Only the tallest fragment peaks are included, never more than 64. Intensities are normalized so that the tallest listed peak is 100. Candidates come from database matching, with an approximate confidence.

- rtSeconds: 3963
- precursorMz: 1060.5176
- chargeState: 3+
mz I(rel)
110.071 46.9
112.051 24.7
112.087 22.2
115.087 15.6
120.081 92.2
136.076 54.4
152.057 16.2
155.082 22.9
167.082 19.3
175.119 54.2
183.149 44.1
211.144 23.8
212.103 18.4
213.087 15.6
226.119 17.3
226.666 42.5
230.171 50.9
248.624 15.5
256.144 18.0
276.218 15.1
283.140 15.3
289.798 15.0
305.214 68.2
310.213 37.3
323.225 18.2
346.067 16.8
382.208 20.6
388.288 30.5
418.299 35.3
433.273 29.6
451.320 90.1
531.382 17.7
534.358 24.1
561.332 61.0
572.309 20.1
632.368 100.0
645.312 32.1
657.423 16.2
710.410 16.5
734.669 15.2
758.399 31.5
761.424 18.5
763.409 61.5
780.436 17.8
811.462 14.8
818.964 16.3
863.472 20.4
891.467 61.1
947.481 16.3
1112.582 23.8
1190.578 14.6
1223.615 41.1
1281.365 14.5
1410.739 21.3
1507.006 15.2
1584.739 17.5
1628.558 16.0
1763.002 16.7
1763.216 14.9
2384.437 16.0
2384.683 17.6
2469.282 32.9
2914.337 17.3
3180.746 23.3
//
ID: (+304.21)-GAQAMQFGQPLVFDM(+15.99)AYENYM(+15.99)K(+304.21)
How sure: 90%
Modified residues: a TMTpro tag on the N-terminus, oxidation on M15, oxidation on M21 and a TMTpro tag on K22
Chemical formula: C130[13C]14H217N29[15N]4O41S3
Mass error: -3.6 ppm
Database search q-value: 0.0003
From protein: tRNA methyltransferase 10 homolog C (TRMT10C, Q7L0Y3)
Species: Homo sapiens
Neutral mass: 3178.531 Da
Ion assignments: b4 (632.368), imm(F) (120.081), y1 (451.320), intact tag (305.214), b5 (763.409), b6 (891.467), b3 (561.332), imm(Y) (136.076), b9 (1223.615), internal PLV (310.213), b2 (433.273), y2-CH4SO (534.358), a6 (863.472), internal PLVFD (572.309), y3 (761.424), internal GQP (283.140), y4-CH4SO (811.462)

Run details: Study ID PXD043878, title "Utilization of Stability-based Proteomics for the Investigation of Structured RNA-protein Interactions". Taxonomy: Homo sapiens. Conditions of this sample: strain: LNCaP; material: nuclear lysate. The proteins had been digested by trypsin. The instrument in this experiment was Orbitrap Exploris 480; ions were fragmented by HCD.